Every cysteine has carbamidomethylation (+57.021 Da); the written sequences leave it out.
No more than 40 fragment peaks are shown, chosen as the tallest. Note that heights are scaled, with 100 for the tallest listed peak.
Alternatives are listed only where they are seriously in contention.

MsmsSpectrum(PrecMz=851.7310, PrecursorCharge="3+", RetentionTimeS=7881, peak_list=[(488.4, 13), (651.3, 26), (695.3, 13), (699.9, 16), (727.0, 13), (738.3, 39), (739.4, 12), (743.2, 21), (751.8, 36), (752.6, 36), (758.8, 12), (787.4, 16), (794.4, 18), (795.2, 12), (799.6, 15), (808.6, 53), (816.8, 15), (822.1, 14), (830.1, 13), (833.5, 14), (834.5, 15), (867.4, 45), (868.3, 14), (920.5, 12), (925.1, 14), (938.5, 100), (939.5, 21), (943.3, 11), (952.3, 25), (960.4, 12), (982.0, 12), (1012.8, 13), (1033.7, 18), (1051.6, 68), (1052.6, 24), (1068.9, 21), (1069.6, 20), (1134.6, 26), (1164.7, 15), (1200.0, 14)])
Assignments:
- y(4), 488.4
- y(5) +Y, 651.3
- y(6) +S, 738.3
- y(7) +E, 867.4
- y(8) +A, 938.5
- y(9) +I, 1051.6
- y(10) +L, 1164.7
- b(12)++, 695.3
- b(13)++ +L, 751.8
- b(14)++ +I, 808.6
- b(17)++ +AES, 952.3
- b(18)++ +Y, 1033.7
- b(19)++ +A, 1068.9
- b(20)++ +M, 1134.6
- b(21)++ +M, 1200.0
- b(14)-H2O++, 799.6
- y(6) M+1, 739.4
- y(7) M+1, 868.3
- y(8) M+1, 939.5
- y(9) M+1, 1052.6
Ranked matches:
1. MVHNGIEYADMQLIAESYAMMK[Label:13C(6)15N(2)]	probable
Modifications: a heavy SILAC label on K22; Precursor error: +1.9 ppm; Matched intensity: 66%; Bond coverage: 10 of 21; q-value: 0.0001; Protein: 6-phosphogluconate dehydrogenase, decarboxylating (gnd, Q931R3); Position in protein: 183-204; Species: Staphylococcus aureus; Residues whose order the peaks leave open: M1-Q12

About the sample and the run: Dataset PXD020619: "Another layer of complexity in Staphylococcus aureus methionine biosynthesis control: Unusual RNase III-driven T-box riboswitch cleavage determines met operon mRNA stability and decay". Material from Staphylococcus aureus subsp. aureus str. Newman was analysed. For digestion, trypsin was used. The data were collected using CID fragmentation. Expect fragment mass errors of up to 0.5 m/z.